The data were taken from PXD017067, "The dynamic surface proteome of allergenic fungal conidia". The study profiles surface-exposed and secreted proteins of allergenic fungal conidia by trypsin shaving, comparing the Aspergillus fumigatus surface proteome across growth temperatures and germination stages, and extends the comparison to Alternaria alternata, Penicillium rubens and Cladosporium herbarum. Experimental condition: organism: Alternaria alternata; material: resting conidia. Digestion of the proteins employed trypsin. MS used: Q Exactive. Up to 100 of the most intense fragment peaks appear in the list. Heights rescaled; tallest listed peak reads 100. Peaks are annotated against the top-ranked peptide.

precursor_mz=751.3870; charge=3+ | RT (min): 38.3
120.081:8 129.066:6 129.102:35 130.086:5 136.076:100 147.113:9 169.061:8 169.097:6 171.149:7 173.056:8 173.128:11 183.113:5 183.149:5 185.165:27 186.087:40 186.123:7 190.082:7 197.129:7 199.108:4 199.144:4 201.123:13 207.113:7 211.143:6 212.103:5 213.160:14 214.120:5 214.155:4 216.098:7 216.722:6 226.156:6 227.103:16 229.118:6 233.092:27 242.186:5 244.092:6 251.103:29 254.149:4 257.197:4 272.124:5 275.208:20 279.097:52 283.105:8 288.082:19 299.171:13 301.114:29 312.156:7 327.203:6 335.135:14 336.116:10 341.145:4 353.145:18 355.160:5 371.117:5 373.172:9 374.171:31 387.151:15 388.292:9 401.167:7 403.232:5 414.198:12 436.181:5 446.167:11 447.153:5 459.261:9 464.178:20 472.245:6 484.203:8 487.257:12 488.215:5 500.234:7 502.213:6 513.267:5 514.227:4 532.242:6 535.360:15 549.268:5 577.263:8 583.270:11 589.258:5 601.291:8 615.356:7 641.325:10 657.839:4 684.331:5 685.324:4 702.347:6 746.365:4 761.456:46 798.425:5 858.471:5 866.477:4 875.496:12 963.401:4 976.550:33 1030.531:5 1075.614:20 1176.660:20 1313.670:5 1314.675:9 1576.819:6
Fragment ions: 147.113: y1, 275.208: y2, 388.292: y3, 535.360: y4, 761.456: y6, 875.496: y7, 976.550: y8, 1075.614: y9, 1176.660: y10, 1576.819: y14, 279.097: b2, 336.116: b3, 464.178: b4, 577.263: b5, 963.401: b9, 129.102: y1-18, 130.086: y1-17, 257.197: y2-18, 858.471: y7-17, 446.167: b4-18, 447.153: b4-17, 251.103: a2, 436.181: a4, 549.268: a5, 272.124: int(VGD), 288.082: int(GDD), 299.171: int(GQI), 301.114: int(DGQ), 341.145: int(NPE), 374.171: int(PEF), 387.151: int(VGDD), 401.167: int(GDDL), 414.198: int(DGQI), 487.257: int(PEFI), 488.215: int(NPEF), 120.081: Imm-F, 136.076: Imm-Y
Proposed peptide: YDGQIVGDDLTVTNPEFIKK (99%)
Elemental formula: C101H158N24O34
Error: +0.9 ppm
Explained intensity: 56%
Bonds covered: 15 of 19
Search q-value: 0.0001
Cleavage: one end was not made by the enzyme